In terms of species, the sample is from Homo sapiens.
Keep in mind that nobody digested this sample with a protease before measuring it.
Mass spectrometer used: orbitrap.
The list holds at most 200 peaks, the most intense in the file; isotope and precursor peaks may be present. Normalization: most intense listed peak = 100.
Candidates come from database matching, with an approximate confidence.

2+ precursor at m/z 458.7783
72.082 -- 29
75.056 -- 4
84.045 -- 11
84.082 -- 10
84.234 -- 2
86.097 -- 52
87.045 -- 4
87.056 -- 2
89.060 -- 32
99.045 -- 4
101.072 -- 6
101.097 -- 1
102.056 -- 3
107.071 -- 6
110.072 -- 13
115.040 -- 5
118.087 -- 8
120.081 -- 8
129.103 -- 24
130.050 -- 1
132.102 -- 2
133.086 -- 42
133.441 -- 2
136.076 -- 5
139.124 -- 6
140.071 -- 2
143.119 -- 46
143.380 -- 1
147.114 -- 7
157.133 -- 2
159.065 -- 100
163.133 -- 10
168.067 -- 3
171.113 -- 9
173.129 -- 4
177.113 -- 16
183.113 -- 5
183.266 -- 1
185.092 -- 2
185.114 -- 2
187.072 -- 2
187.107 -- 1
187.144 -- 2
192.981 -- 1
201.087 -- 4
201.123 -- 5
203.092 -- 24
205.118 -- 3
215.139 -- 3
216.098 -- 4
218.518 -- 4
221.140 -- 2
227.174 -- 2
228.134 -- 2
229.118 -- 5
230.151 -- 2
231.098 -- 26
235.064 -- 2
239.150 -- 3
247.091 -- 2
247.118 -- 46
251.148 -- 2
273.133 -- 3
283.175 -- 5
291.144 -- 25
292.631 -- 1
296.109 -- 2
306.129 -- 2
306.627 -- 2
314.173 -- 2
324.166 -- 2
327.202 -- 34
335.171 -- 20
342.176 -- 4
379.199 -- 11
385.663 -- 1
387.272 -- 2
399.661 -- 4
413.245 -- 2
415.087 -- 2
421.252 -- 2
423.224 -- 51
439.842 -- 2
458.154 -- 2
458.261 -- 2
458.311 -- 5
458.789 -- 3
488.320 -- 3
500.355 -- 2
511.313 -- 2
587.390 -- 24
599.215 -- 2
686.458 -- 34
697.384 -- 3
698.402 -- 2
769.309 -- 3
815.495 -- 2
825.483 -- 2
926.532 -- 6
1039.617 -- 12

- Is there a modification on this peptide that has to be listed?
  The answer is no.

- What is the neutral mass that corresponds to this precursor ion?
  M = (m/z − 1.00728) × 2 = 915.542 Da.

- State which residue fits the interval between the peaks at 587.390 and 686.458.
  Gap 99.068: valine (V), residue mass 99.068.

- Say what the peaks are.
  {"118.087": "y1", "387.272": "y3", "500.355": "y4", "587.390": "y5", "686.458": "y6", "815.495": "y7", "231.098": "b2", "72.082": "imm(V)", "84.045": "imm(E-H2O)", "86.097": "imm(L/I)", "102.056": "imm(E)"}

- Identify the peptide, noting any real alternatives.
  TEVSLLRV (prob. 99%)